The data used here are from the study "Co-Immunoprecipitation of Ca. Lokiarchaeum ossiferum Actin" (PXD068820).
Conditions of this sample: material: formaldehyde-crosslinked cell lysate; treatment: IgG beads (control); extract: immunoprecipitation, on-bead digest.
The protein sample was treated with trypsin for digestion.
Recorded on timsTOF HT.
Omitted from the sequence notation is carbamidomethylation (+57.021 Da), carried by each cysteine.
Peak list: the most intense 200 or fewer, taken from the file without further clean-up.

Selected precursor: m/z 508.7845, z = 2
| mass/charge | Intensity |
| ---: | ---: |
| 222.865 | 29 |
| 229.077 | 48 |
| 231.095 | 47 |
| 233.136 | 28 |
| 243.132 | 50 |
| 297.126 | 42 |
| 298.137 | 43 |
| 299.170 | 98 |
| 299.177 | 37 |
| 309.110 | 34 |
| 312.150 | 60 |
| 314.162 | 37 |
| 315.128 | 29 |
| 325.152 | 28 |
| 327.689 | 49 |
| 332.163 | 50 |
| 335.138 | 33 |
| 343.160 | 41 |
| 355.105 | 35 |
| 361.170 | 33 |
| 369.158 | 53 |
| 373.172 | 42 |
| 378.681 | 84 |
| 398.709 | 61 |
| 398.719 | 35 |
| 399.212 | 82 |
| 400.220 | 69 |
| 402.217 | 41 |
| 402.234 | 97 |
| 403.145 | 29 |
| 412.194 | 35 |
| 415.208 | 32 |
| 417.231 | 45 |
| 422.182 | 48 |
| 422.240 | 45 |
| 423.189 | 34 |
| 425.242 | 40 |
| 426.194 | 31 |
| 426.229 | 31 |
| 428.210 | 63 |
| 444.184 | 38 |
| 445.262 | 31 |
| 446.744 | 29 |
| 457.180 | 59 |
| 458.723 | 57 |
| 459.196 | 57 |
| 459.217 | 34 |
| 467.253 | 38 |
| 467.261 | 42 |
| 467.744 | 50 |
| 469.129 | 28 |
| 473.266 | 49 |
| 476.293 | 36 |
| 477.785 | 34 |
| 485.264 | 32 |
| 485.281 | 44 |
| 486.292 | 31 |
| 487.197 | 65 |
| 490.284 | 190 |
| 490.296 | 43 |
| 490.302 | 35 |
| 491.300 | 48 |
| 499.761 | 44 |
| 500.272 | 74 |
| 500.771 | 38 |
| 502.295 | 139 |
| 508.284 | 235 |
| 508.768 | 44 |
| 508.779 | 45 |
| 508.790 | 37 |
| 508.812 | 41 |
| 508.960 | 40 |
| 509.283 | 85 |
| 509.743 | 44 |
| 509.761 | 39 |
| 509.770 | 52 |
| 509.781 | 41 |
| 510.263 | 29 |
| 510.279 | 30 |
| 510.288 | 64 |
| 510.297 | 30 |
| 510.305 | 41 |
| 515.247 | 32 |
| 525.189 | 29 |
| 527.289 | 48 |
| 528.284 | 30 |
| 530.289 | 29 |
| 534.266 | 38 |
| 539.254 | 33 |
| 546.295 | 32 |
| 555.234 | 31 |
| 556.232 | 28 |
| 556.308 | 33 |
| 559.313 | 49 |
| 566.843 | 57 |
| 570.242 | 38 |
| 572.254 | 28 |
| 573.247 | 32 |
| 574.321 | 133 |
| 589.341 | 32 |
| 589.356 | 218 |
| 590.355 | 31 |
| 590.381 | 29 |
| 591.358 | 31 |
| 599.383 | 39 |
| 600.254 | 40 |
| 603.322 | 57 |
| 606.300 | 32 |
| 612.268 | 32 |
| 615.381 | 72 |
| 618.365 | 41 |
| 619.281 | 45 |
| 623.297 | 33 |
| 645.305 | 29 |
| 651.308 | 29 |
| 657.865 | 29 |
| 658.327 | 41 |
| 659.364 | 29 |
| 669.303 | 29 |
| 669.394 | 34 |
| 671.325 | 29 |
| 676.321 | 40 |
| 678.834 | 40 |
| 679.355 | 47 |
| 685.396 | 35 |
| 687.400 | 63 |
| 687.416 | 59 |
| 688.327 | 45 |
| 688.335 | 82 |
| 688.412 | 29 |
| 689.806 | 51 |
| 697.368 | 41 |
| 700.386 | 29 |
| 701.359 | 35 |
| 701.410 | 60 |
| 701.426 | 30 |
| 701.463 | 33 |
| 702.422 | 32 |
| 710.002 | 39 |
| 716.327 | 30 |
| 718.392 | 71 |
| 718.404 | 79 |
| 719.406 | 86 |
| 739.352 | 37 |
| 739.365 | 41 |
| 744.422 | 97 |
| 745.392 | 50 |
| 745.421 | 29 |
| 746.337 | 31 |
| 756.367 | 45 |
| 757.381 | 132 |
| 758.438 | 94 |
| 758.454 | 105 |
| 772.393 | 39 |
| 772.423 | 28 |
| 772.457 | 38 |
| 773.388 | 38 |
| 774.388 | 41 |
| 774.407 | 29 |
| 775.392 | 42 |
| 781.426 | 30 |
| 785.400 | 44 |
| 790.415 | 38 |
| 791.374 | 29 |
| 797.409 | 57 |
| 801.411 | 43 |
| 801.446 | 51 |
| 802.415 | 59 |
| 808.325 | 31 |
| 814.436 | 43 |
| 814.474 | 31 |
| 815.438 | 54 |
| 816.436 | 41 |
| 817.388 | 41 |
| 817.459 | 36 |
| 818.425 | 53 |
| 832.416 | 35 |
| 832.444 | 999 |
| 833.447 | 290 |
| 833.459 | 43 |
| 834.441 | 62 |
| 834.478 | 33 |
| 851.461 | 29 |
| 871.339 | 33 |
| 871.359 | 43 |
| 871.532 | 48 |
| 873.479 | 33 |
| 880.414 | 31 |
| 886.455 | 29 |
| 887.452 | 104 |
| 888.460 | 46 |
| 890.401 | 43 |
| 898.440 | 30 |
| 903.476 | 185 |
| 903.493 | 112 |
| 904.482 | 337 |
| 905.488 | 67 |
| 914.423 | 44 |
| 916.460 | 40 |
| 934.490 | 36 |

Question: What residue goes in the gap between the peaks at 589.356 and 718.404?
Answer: The gap equals 129.048 and corresponds to glutamate (E), which has a residue mass of 129.043.

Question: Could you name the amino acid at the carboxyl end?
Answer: K (lysine).

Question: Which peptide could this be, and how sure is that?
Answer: LANEVTELK [99%]

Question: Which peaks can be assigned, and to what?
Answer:
mz,ion
490.284,y4
589.356,y5
718.404,y6
832.444,y7
903.476,y8
299.170,b3
428.210,b4
527.289,b5
757.381,b7
473.266,y4-NH3
700.386,y6-H2O
701.359,y6-NH3
814.436,y7-H2O
886.455,y8-NH3
739.365,b7-H2O
400.220,a4
500.272,prec-NH3²⁺
315.128,internal-ANE
325.152,internal-NEV-H2O
343.160,internal-NEV
500.771,prec-NH3²⁺ M+1
590.355,y5 M+1
833.447,y7 M+1

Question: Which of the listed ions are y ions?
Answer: y4, y5, y6, y7 and y8.

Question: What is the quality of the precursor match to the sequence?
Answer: A theoretical m/z of 508.7848 puts the error at -0.5 ppm.

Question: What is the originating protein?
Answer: Uncharacterized protein (NEF87_005022, A0ABY6HYZ8), residues 125 to 133.